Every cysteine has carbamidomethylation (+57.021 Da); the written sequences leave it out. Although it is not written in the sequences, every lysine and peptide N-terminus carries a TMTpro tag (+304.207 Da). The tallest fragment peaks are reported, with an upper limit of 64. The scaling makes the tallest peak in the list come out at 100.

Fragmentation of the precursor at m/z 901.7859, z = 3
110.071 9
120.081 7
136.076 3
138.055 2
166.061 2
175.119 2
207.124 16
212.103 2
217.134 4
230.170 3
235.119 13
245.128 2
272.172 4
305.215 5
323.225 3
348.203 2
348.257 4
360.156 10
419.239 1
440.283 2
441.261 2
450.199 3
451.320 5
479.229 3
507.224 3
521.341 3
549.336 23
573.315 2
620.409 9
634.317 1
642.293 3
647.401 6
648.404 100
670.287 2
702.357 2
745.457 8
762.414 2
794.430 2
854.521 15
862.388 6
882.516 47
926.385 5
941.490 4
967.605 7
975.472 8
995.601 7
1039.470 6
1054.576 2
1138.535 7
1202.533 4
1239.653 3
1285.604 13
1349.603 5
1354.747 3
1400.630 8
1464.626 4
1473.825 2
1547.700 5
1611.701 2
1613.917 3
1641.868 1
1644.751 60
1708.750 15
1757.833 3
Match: PFVPHIPFDFYLCEM(ox)AFPR 99%
Elemental formula: C124[13C]7H184N26[15N]2O30S2; Explained intensity: 89%; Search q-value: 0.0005; Precursor neutral mass: 2702.336 Da; Order not shown by the fragments: P1-F2, C13-A16
Annotation: immonium H 110.071 | immonium F 120.081 | immonium Y 136.076 | y1 175.119 | internal-PH-CO 207.124 | internal-PF-CO 217.134 | internal-PH 235.119 | internal-PF 245.128 | y2 272.172 | tag ion 305.215 | internal-PHI 348.203 | internal-PFD 360.156 | y3 419.239 | internal-PFDF 507.224 | a2 521.341 | b2 549.336 | y5-CH4SO 573.315 | a3 620.409 | b3 648.404 | internal-PFDFY 670.287 | y6-CH4SO 702.357 | b4 745.457 | a5 854.521 | y7-CH4SO 862.388 | b5 882.516 | y7 926.385 | a6 967.605 | y8-CH4SO 975.472 | b6 995.601 | y8 1039.470 | y9-CH4SO 1138.535 | y9 1202.533 | y10-CH4SO 1285.604 | y10 1349.603 | b9 1354.747 | y11-CH4SO 1400.630 | y11 1464.626 | y12-CH4SO 1547.700 | y12 1611.701 | y13-CH4SO 1644.751 | y13 1708.750 | y14-CH4SO 1757.833

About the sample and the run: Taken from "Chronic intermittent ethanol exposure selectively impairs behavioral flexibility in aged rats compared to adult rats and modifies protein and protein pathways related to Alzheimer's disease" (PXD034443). The sample originates from Rattus norvegicus. Sample conditions: material: hippocampus; time: aged (70 weeks old at start); tmt mix: ethanol gavage and water gavage rats; fraction: 5. Cleavage enzyme: trypsin. Instrument: Q Exactive HF.